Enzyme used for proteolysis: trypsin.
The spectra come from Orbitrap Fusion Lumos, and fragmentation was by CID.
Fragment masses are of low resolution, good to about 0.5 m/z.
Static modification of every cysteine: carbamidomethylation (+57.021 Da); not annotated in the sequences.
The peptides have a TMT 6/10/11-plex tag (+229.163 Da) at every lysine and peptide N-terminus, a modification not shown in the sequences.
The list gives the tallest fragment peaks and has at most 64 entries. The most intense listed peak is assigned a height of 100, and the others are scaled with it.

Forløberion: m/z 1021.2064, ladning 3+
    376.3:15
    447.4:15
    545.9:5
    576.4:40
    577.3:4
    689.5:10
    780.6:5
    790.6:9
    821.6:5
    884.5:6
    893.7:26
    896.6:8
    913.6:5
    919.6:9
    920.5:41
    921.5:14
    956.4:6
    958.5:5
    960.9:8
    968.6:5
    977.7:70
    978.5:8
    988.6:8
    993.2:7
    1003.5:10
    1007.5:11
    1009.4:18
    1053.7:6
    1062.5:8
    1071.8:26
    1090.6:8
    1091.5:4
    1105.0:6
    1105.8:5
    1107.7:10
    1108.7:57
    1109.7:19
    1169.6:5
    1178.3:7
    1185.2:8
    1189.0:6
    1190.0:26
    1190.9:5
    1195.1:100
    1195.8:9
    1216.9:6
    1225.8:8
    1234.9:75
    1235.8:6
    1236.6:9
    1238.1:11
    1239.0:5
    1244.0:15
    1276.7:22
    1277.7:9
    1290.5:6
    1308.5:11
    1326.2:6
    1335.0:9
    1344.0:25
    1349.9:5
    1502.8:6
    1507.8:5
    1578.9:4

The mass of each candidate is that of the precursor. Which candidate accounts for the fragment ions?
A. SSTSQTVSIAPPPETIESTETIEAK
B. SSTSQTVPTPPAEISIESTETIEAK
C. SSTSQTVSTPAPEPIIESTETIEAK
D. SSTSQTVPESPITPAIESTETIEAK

(C)
b and y ions with a match: 14 for A, 13 for B, 20 for C and 14 for D.

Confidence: 99%
Peak identities:
  376.3 y(1)
  447.4 y(2)
  576.4 y(3)
  577.3 y(3) isotope
  689.5 y(4)
  780.6 y(12)^2+
  790.6 y(5)
  821.6 b(6)
  884.5 y(14)-H2O^2+
  893.7 y(14)^2+
  913.6 b(16)^2+
  919.6 y(6)
  920.5 b(7)
  921.5 b(7) isotope
  968.6 y(16)-H2O^2+
  977.7 y(16)^2+
  1003.5 y(7)-NH3
  1007.5 b(8)
  1071.8 y(18)^2+
  1090.6 b(9)-H2O or y(8)-NH3
  1107.7 y(8)
  1108.7 b(9)
  1109.7 b(9) isotope
  1178.3 b(21)-H2O^2+
  1236.6 y(9)
  1244.0 b(22)^2+
  1276.7 b(11)
  1277.7 b(11) isotope
  1308.5 b(23)^2+
  1335.0 b(24)-H2O^2+
  1344.0 b(24)^2+
  1349.9 y(10)
  1502.8 b(13)